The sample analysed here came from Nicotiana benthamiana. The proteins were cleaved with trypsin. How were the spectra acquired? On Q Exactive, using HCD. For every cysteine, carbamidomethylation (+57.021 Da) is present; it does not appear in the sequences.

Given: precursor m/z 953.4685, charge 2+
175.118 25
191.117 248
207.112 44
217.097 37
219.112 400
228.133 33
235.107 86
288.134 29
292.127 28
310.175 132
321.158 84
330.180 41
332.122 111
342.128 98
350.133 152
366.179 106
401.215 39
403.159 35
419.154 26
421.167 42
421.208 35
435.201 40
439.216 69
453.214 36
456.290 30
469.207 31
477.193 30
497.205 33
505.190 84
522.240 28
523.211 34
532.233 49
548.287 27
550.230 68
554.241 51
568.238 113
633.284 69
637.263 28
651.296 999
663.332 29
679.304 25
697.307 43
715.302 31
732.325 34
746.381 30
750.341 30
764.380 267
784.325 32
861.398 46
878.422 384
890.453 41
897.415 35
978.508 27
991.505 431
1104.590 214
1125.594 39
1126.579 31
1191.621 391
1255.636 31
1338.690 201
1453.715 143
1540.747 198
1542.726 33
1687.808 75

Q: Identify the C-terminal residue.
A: Lysine, i.e. K.

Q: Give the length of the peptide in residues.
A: 16 amino acid residues.

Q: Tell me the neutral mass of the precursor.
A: Take the m/z, subtract 1.00728, multiply what remains by 2, and you get 1904.922 Da.

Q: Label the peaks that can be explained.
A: 310.175 (y2+) | 439.216 (y3+) | 554.241 (y4+) | 651.296 (y5+) | 764.380 (y6+) | 878.422 (y7+) | 991.505 (y8+) | 1104.590 (y9+) | 1191.621 (y10+) | 1338.690 (y11+) | 1453.715 (y12+) | 1540.747 (y13+) | 1687.808 (y14+) | 219.112 (b2+) | 366.179 (b3+) | 453.214 (b4+) | 568.238 (b5+) | 715.302 (b6+) | 1255.636 (b11+) | 421.208 (y3-H2O+) | 633.284 (y5-H2O+) | 861.398 (y7-NH3+) | 435.201 (b4-H2O+) | 550.230 (b5-H2O+) | 784.325 (b7-H2O+) | 897.415 (b8-H2O+) | 191.117 (a2+) | 207.112 (int FS-CO) | 217.097 (int FS-H2O) | 228.133 (int LN) | 235.107 (int FS) | 332.122 (int FSD-H2O) | 342.128 (int PDE) | 350.133 (int FSD) | 421.167 (int AFSD) | 497.205 (int FSDF) | 505.190 (int PDEY)

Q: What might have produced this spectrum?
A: FAFSDFSLLNLPDEYK (99%)

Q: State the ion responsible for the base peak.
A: The ion y5+ gives the peak at m/z 651.296; it corresponds to the last 5 residues (PDEYK), charge 1+.

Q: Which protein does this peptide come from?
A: Starch synthase, chloroplastic/amyloplastic (LOC104222724, A0A1U7VWZ3, Nicotiana sylvestris), residues 277 to 292 (other genes whose proteins hold it: 2).

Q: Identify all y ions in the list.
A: y2, y3, y4, y5, y6, y7, y8, y9, y10, y11, y12, y13 and y14.

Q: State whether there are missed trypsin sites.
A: There are none.